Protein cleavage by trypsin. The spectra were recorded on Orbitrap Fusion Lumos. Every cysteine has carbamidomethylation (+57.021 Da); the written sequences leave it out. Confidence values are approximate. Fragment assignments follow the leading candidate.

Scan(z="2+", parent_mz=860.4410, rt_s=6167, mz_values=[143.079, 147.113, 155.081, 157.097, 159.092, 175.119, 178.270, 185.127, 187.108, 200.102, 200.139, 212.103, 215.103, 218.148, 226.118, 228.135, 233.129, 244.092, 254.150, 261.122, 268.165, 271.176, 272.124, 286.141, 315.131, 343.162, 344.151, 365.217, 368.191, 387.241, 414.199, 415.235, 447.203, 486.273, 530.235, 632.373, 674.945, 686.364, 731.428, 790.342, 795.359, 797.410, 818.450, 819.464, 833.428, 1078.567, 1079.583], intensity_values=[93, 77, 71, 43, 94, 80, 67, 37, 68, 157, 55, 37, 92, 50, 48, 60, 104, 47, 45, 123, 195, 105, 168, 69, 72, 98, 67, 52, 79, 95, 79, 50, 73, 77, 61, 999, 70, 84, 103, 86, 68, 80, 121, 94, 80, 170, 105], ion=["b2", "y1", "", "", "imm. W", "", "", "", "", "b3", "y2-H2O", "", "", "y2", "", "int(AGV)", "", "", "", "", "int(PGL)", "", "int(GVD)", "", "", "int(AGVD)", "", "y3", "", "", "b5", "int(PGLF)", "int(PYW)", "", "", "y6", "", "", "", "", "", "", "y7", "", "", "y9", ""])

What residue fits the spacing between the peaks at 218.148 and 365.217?
Here the gap is 147.069, a match for phenylalanine (F) with its residue mass of 147.068.

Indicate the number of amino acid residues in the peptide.
Peptide length = 16 residues.

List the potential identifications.
AAGVDVEPYWPGLFAK
P(correct): 0.99

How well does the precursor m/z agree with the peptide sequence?
The mass error is +0.4 ppm, as the calculated m/z is 860.4407.

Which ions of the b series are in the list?
b2, b3 and b5.